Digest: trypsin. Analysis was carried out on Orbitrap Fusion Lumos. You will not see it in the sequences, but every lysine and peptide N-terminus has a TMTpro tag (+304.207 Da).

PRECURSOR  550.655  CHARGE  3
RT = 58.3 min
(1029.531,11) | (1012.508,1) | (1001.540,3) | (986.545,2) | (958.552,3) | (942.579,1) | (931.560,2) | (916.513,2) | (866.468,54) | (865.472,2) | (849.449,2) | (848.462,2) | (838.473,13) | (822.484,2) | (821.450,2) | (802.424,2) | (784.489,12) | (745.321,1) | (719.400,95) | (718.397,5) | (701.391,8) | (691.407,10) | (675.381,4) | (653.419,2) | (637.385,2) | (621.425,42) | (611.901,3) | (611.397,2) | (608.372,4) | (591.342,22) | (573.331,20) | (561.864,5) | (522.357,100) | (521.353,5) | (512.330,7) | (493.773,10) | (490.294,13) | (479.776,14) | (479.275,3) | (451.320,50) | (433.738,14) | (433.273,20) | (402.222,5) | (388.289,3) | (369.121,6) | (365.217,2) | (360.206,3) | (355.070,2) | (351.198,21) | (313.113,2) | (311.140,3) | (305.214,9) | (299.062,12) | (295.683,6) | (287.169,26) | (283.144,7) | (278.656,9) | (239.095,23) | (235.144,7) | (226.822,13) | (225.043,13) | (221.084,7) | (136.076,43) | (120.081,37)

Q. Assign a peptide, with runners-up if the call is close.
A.
1. QGTQFYVAK: 99%

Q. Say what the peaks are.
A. y1 +K = 451.320; y2 +A = 522.357; y3 +V = 621.425; y4 +Y = 784.489; y5 +F = 931.560; b1 +Q = 433.273; b2 +G = 490.294; b3 +T = 591.342; b4 +Q = 719.400; b5 +F = 866.468; b6 +Y = 1029.531; b3-H2O = 573.331; b4-H2O = 701.391; b5-H2O = 848.462; b5-NH3 = 849.449; b6-NH3 = 1012.508; a4 = 691.407; a5 = 838.473; a6 = 1001.540; int FY-CO = 283.144; int FY = 311.140; immonium F = 120.081; immonium Y = 136.076; tag ion = 305.214

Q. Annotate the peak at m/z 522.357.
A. m/z 522.357 is assigned as y2, that is, the last 2 residues (AK), charge 1+.

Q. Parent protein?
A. TPR-domain containing protein (Bd0126, Q6MRG0), residues 36 to 44.

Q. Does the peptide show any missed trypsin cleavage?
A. Missed cleavages: none.

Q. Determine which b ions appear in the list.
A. b1, b2, b3, b4, b5 and b6.